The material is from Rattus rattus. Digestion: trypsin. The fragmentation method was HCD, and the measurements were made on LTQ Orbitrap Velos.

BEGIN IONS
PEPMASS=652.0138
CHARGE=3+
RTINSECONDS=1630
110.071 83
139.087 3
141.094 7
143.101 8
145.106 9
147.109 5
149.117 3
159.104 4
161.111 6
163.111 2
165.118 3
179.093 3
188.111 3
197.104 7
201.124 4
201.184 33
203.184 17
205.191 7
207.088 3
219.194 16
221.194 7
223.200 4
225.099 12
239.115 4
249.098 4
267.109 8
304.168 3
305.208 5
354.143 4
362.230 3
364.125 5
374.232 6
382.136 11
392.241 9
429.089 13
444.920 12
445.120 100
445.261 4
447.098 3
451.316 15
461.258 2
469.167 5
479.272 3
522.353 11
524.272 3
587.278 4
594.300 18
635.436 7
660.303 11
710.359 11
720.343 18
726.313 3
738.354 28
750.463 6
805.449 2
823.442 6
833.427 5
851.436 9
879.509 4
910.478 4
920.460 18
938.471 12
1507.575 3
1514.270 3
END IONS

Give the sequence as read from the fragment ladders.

Precursor m/z 652.0138 at 3+ works out to 1953.020 Da neutral mass.

Reading the y ions from the C-terminus, with water plus a proton (19.018) as the start:
y1 451.316: +432.298 = K(+304.21)
y2 522.353: +71.037 = A
y3 635.436: +113.083 = L/I
y4 750.463: +115.027 = D
y5 879.509: +129.046 = E
Step from the last y ion to MH+: 1074.52 = an unread stretch

b ions read from the N-terminal end; the starting point is a proton (1.007):
b1 392.241: +391.234 = S with the terminal +304.21
b2 479.272: +87.031 = S
b3 594.300: +115.028 = D
b5 738.354: +144.054 = maybe G + S; order not shown
b6 851.436: +113.082 = L/I
b7 938.471: +87.035 = S

The complement of y 879.509 lies 137.05 from b 938.471: H

Together the steps give [+304.2054]-SSD(144.054 Da)LSHEDLAK[+304.2054], with each open stretch written as its mass. L is written for L/I.

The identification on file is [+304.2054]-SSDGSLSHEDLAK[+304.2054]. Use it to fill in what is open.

144.054 = GS (calculated 144.053)
Peptide mass: 1953.026 Da (calculated).

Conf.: 0.99
Peak annotations: y1 451.316, y2 522.353, y3 635.436, y4 750.463, y5 879.509, b1 392.241, b2 479.272, b3 594.300, b5 738.354, b6 851.436, b7 938.471, b10++ 660.303, b5-H2O 720.343, b6-H2O 833.427, b7-H2O 920.460, a5 710.359, a6 823.442, a7 910.478, internal-SHE 354.143, internal-HED-H2O 364.125, internal-HED 382.136, internal-SHED 469.167, imm(H) 110.071, cleaved tag 305.208